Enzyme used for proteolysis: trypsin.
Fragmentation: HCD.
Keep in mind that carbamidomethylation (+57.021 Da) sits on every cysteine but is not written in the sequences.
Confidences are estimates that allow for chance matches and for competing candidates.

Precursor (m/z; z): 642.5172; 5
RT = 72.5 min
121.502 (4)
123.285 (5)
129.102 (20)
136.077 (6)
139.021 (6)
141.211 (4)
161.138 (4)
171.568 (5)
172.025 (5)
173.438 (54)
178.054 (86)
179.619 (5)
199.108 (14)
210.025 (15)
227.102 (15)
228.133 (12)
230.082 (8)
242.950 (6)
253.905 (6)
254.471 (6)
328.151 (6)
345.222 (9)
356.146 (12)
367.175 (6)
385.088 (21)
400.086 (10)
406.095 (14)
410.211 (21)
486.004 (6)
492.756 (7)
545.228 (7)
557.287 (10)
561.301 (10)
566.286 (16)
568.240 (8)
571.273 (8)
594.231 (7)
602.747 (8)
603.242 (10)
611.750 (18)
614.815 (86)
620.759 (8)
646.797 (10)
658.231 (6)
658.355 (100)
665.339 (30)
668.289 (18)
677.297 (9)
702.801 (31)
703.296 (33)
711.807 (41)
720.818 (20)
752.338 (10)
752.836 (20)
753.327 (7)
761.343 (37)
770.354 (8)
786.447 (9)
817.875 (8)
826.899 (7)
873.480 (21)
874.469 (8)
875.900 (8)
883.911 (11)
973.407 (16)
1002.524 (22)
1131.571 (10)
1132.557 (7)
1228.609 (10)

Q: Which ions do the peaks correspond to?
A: {"y3 +VAR": 345.222, "y5 +SE": 561.301, "y6 +P": 658.355, "y7 +K": 786.447, "y8 +S": 873.480, "y9 +E": 1002.524, "y10 +E": 1131.571, "y10(2+)": 566.286, "y11 +P": 1228.609, "y11(2+)": 614.815, "y11(3+)": 410.211, "y12(2+) +T": 665.339, "y15(3+) +LNI": 557.287, "b3 +QTH": 367.175, "b9(3+)": 356.146, "b11(2+) +SS": 620.759, "b12(2+) +I": 677.297, "b13(2+) +S": 720.818, "b14(2+) +V": 770.354, "b15(2+) +L": 826.899, "b16(2+) +N": 883.911, "y9-H2O(2+)": 492.756, "b10-H2O(2+)": 568.240, "b11-H2O(2+)": 611.750, "b12-H2O(2+)": 668.289, "b13-H2O(2+)": 711.807, "b14-H2O(2+)": 761.343, "b15-H2O(2+)": 817.875, "internal TP": 199.108, "internal PE": 227.102, "internal LN": 228.133, "internal TPE": 328.151, "internal PEESK": 571.273}

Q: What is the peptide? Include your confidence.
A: QTHSCVSEHSSISVLNITPEESKPSEVAR
Certainty: secure

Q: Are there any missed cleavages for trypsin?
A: Zero missed sites.

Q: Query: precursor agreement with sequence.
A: The computed m/z is 642.5166; the error is therefore +0.9 ppm.

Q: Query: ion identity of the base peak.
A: m/z 658.355, ion y6, the last 6 residues (PSEVAR), charge 1+.

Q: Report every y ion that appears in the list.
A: y3, y5, y6, y7, y8, y9, y10, y11, y12 and y15.